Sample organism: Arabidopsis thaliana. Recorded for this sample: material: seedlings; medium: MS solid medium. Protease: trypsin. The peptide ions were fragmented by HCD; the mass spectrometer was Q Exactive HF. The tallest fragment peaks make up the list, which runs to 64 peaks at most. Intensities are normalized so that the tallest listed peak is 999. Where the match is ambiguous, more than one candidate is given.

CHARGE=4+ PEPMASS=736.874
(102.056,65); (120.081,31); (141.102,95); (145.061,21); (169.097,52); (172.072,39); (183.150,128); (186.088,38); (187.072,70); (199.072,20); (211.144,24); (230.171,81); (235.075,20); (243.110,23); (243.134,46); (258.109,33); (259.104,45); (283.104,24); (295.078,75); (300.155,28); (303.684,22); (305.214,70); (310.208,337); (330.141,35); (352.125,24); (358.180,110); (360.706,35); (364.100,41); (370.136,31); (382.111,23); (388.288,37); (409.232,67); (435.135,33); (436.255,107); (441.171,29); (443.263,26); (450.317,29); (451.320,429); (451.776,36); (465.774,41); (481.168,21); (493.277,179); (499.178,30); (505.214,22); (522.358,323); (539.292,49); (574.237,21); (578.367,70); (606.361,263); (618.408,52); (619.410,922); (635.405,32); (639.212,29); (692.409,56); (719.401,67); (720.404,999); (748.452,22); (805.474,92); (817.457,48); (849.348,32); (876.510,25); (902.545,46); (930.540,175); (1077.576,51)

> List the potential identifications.
* [TMTpro]-MGINPIM[Oxidation]M[Oxidation]SAGELESGNAGEPAK[TMTpro] - 0.99

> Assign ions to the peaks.
720.404  b4
619.410  y3
451.320  y1
310.208  y3++
522.358  y2
606.361  b3
493.277  b2
930.540  b6
183.150  internal-PI-CO
358.180  internal-PIM[Oxidation]
436.255  b1
141.102  internal-PA-CO
805.474  y5
295.078  internal-M[Oxidation]M[Oxidation]
187.072  internal-GE
305.214  cleaved tag
578.367  a3
102.056  E immonium
692.409  a4
169.097  internal-PA
1077.576  b7
817.457  b5
902.545  a6
243.134  internal-EL
259.104  internal-SGN
364.100  internal-M[Oxidation]M[Oxidation]S-H2O
172.072  internal-GN
186.088  internal-NA
330.141  internal-SGNA
258.109  internal-AGE
300.155  internal-GEL
876.510  y6
211.144  internal-PI
382.111  internal-M[Oxidation]M[Oxidation]S
243.110  internal-GNA
748.452  y4
505.214  internal-PIM[Oxidation]M[Oxidation]
145.061  internal-SG
235.075  internal-M[Oxidation]S

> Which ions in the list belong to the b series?
b1, b2, b3, b4, b5, b6 and b7.

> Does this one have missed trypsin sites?
No, none.

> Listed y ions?
y1, y2, y3, y4, y5 and y6.